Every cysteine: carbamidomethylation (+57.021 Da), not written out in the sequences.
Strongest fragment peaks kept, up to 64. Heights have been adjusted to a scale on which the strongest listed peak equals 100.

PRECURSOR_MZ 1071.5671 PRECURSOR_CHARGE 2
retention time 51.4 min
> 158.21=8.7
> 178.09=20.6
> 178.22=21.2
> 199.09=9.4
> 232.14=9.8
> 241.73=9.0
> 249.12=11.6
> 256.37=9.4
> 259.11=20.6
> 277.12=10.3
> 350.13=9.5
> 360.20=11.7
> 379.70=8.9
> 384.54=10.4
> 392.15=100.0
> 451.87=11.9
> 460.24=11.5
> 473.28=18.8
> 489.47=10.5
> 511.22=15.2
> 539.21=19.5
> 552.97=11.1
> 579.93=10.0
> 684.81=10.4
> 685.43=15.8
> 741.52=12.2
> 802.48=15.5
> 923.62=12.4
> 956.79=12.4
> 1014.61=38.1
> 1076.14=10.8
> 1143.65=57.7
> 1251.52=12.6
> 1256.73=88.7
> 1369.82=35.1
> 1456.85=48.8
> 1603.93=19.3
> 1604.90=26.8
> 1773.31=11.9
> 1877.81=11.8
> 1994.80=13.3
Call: [+42.0106]-YADFFSIIESNKLVIQGR
Estimated confidence: 0.85
Modified residues: acetylation on the N-terminus; Monoisotopic mass: 2141.1157 Da; Precursor mass error: +1.8 ppm; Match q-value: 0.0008; Protein: T9SS C-terminal target domain-containing protein (Fjoh_2703, A5FGD6); Protein positions: 97-114; Neutral mass: 2141.120 Da
Fragment matches: 392.15 b3, 1256.73 y11, 1143.65 y10, 1456.85 y13, 1014.61 y9, 1369.82 y12, 178.09 a1, 259.11 b2-H2O, 539.21 b4, 1603.93 y14, 473.28 y4, 685.43 y6, 511.22 a4, 360.20 y3, 249.12 a2, 277.12 b2, 232.14 y2

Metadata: Derived from Flavobacterium johnsoniae UW101. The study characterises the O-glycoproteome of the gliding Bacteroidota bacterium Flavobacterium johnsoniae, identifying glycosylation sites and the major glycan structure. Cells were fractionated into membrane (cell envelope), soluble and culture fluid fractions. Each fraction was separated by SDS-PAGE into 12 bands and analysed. Conditions of this sample: strain: UW101; extract: SDS-PAGE gel bands, trypsin digest. Protein digestion was performed with trypsin. Instrument used: Orbitrap Fusion Lumos.